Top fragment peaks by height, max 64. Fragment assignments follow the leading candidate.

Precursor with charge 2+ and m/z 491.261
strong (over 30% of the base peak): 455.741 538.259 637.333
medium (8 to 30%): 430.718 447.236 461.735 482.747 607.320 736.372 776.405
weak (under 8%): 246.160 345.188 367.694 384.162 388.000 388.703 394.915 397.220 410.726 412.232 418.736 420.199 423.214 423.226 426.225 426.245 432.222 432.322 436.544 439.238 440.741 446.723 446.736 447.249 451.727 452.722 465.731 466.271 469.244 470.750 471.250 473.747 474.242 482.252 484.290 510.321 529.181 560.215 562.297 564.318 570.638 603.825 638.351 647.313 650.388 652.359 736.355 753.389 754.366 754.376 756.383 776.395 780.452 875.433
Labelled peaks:
246.160 y2
538.259 y4
637.333 y5
397.220 y6++
345.188 b3
607.320 b5
736.355 b6
446.736 b7++
776.405 y6-NH3
388.703 y6-NH3++
426.245 b4-H2O
875.433 b7-NH3
482.252 precursor-H2O++
482.747 precursor-NH3++
Top hit: STRVYERA - 0.99
Modifications: none
Calculated monoisotopic mass: 980.5039 Da
Explained intensity: 30%
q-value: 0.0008
Source protein: Fatty acid-binding protein, adipocyte (Fabp4, P04117)
Location: 125-132
Observed mass: 980.507 Da

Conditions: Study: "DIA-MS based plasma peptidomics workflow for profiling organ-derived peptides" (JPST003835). Taxonomy: Mus musculus. Conditions of this sample: material: pancreas; extract: endogenous peptide extract. No protease step here; the peptides were measured undigested. The spectra were recorded on timsTOF HT.